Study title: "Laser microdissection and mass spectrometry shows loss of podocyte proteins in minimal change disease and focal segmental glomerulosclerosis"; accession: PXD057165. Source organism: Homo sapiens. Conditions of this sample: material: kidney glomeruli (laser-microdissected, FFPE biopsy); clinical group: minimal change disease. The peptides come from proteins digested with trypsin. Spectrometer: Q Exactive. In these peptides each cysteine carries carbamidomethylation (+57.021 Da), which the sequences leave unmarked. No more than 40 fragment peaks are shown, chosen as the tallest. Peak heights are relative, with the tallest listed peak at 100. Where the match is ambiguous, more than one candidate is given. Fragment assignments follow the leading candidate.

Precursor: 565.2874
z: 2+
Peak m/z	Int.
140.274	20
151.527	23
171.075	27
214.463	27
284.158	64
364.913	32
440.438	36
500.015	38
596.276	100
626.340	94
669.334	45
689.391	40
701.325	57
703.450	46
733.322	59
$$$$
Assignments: none
Hits: none found
Measured neutral mass: 1128.560 Da